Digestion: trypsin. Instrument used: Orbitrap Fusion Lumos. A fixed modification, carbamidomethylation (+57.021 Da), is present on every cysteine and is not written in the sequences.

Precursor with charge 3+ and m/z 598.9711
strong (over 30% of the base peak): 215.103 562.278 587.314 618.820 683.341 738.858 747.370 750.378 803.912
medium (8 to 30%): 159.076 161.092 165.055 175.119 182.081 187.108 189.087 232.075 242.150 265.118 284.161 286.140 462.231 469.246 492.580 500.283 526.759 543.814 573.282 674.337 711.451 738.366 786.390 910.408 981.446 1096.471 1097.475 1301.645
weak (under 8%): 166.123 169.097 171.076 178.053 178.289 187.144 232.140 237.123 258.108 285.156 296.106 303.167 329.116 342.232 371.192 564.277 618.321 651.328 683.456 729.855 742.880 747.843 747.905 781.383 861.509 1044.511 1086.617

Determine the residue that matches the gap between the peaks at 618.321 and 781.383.
Subtraction gives 163.062, which matches the residue mass of tyrosine (Y) (163.063).

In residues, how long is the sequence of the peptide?
Number of residues: 16.

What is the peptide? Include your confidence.
STLQELADRYGVSAER
Conf.: 99%

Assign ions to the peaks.
- y13^2, 747.370
- y12^2, 683.341
- y14^2, 803.912
- y11^2, 618.820
- y13-NH3^2, 738.858
- y10^2, 562.278
- y1, 175.119
- y8^2, 469.246
- b2, 189.087
- b3-H2O, 284.161
- y13-H2O^2, 738.366
- internal-VS, 187.108
- internal-LQ, 242.150
- a2, 161.092
- y12-H2O^2, 674.337
- y9^2, 526.759
- y4, 462.231
- internal-SA, 159.076
- y6, 618.321
- b2-H2O, 171.076
- y7, 781.383
- internal-VS-H2O, 169.097
- internal-QE, 258.108
- internal-LQE, 371.192

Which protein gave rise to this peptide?
RNA polymerase sigma factor RpoH (rpoH, P0AGB5), residues 251 to 266.

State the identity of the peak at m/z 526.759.
Identity of m/z 526.759: y9^2 - the last 9 residues (DRYGVSAER), charge 2+.